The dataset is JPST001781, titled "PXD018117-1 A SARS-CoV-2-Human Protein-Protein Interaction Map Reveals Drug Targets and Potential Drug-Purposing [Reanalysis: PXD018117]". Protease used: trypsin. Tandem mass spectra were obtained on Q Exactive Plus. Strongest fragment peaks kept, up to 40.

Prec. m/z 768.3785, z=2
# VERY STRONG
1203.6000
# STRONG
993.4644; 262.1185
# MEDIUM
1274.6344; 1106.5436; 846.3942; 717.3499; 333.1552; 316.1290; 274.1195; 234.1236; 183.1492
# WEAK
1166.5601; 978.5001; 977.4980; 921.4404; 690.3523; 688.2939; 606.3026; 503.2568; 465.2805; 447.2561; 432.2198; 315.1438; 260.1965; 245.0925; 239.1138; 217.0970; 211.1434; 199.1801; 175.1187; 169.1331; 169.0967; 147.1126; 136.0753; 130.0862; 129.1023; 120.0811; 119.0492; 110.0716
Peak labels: 120.0811 imm F; 169.0967 AP internal; 175.1187 y1; 183.1492 PI-CO internal; 211.1434 PI internal; 234.1236 a2; 245.0925 b2-NH3; 262.1185 b2; 315.1438 b3-H2O; 316.1290 b3-NH3; 333.1552 b3; 432.2198 y3; 503.2568 y4; 717.3499 y6; 846.3942 y7; 993.4644 y8; 1106.5436 y9; 1203.6000 y10; 1274.6344 y11
ID: NFAPIFEDVAQER, near certain
Theoretical neutral mass: 1534.7416 Da | Share of listed intensity explained: 86% | Bonds covered: 9 of 12 | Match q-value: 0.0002 | Neutral mass: 1534.742 Da | Order taken from the database: N1-F2, D8-V9, Q11-E12